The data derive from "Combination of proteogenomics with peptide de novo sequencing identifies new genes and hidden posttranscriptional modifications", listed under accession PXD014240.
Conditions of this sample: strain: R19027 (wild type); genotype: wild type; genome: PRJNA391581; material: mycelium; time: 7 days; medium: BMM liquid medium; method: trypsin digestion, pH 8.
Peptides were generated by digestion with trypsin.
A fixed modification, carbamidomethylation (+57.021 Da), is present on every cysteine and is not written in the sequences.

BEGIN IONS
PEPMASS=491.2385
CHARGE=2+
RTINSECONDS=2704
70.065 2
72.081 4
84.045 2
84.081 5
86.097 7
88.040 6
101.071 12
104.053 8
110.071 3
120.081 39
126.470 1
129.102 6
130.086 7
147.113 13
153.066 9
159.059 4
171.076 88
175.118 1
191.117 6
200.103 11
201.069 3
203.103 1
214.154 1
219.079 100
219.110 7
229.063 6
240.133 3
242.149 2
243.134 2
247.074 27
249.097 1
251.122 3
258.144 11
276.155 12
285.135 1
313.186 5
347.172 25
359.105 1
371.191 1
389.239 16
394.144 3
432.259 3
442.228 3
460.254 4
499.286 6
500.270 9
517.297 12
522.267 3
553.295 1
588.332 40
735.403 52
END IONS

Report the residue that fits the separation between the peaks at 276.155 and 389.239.
Subtraction gives 113.084, which matches the residue mass of leucine or isoleucine (L/I) (113.084).

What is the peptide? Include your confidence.
DMFAQIEK
Est. probability: 0.99

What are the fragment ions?
- 84.045: immonium E-H2O
- 84.081: immonium K-NH3
- 86.097: immonium L/I
- 88.040: a1
- 101.071: immonium Q
- 104.053: immonium M
- 120.081: immonium F
- 129.102: y1-H2O
- 130.086: y1-NH3
- 147.113: y1
- 191.117: internal FA-CO
- 200.103: internal AQ
- 214.154: internal QI-CO
- 219.079: a2
- 219.110: internal FA
- 229.063: b2-H2O
- 242.149: internal QI
- 243.134: internal IE
- 247.074: b2
- 258.144: y2-H2O
- 276.155: y2
- 313.186: internal AQI
- 347.172: internal FAQ
- 371.191: internal QIE
- 389.239: y3
- 394.144: b3
- 442.228: internal AQIE
- 460.254: internal FAQI
- 499.286: y4-H2O
- 500.270: y4-NH3
- 517.297: y4
- 588.332: y5
- 735.403: y6